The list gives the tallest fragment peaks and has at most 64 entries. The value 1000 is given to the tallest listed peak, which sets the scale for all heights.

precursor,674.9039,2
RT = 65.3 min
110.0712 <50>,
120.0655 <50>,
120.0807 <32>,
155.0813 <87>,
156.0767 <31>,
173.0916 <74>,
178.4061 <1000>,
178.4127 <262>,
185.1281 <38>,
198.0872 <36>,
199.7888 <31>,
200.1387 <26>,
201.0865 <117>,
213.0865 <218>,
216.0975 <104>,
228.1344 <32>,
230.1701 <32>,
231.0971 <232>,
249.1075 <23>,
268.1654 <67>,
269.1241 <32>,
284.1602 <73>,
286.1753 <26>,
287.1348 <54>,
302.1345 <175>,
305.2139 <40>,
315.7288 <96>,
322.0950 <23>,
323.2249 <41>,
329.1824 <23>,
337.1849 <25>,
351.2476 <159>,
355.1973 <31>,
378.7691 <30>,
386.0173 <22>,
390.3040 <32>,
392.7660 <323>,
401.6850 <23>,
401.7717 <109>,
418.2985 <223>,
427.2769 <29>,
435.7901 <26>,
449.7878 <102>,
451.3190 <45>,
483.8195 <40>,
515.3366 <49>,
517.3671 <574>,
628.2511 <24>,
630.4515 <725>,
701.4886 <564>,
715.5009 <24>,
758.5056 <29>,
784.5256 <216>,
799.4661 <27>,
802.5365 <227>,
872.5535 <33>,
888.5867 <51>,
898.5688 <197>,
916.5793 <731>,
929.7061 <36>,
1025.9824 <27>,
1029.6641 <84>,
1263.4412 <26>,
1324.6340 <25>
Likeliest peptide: (+304.21)-IVIATNIAET, probable, 90%; (+304.21)-IVLATNIAET, outside chance, 10%
Mass alone cannot separate the I and L versions.
PTMs: a TMTpro tag on the N-terminus
Error: -0.1 ppm
Intensity explained: 61%
Precursor neutral mass: 1347.793 Da
Residues whose order the peaks leave open: none
Fragment ions for the leading candidate:
y1: 120.0655
y2: 249.1075
b1: 418.2985
b2: 517.3671
b3: 630.4515
b4: 701.4886
b5: 802.5365
b6: 916.5793
b7: 1029.6641
y2-H2O: 231.0971
y3-H2O: 302.1345
b5-H2O: 784.5256
b6-H2O: 898.5688
a1: 390.3040
a6: 888.5867
internal AT-H2O: 155.0813
internal AT: 173.0916
internal IA: 185.1281
internal TN-H2O: 198.0872
internal NI-CO: 200.1387
internal AE: 201.0865
internal TN: 216.0975
internal NI: 228.1344
internal IAT-H2O: 268.1654
internal ATN-H2O: 269.1241
internal IAT: 286.1753
internal ATN: 287.1348
internal TNI: 329.1824
tag ion: 305.2139

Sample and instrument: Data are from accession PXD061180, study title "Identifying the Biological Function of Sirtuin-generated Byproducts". The sample was sourced from Homo sapiens. The sample: strain: HCT116; material: cell lysate; extract: soluble fraction after 48-58 °C heat gradient; multiplexed treatments: water control, O-acetyl-ADP-ribose, ADP-ribose, nicotinamide, NAD, AMP (1 mM each). Protease for the digest: trypsin. Fragmentation by HCD; spectra measured on Orbitrap Fusion Lumos.